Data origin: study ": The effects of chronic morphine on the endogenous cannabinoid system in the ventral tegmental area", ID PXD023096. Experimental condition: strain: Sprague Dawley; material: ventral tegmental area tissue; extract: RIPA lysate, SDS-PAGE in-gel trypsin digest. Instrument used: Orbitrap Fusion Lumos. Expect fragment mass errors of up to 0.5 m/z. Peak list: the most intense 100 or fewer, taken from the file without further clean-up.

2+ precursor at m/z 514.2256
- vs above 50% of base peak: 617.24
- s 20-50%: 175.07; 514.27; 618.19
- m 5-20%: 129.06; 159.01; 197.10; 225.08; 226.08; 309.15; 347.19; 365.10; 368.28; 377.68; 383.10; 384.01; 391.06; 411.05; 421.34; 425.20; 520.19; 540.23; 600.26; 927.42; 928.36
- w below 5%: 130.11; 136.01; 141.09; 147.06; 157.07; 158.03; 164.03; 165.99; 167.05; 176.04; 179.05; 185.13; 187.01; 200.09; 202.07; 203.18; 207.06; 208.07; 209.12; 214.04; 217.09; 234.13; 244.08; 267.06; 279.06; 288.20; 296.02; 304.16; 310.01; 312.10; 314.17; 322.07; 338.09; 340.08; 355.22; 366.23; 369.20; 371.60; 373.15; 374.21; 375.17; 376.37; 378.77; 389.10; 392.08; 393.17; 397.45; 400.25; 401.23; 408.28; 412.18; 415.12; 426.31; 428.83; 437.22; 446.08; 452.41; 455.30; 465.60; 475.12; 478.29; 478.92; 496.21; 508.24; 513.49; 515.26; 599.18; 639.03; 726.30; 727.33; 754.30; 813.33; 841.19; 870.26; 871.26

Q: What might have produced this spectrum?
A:
- GEGS[Phospho]LLSER, 0.98

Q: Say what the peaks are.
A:
* 175.07 = y1
* 304.16 = y2
* 391.06 = y3
* 617.24 = y5
* 187.01 = b2
* 244.08 = b3
* 411.05 = b4
* 159.01 = a2
* 383.10 = a4
* 392.08 = y3 iso1
* 618.19 = y5 iso1

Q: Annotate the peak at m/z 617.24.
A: mz=617.24; ion=y5; description=the last 5 residues (LLSER), charge 1+